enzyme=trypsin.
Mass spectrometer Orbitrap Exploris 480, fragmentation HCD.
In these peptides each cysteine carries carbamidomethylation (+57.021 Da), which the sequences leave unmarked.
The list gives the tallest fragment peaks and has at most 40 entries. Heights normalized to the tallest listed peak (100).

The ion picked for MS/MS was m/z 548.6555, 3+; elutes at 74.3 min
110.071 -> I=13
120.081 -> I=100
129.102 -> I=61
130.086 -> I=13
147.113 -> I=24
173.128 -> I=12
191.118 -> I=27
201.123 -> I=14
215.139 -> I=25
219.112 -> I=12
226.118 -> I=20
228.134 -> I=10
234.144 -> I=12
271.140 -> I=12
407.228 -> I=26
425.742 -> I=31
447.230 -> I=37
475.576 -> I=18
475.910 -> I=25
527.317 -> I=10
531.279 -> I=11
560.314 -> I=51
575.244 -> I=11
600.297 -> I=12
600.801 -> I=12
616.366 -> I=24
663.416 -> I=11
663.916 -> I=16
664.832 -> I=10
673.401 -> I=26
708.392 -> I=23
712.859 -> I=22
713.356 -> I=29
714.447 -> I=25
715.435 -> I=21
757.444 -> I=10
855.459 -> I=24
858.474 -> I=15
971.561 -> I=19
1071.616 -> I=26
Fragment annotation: 447.23 is y4, 560.31 is y5 +I, 673.40 is y6 +I, 1071.62 is y10, 201.12 is b2 +LS, 858.47 is b8, 971.56 is b9 +I, 173.13 is a2
Candidate peptides:
1. LSLMKPTSIIINTGR	medium
2. LSLMKPTSILINTGR	very low
Neutral mass: 1642.945 Da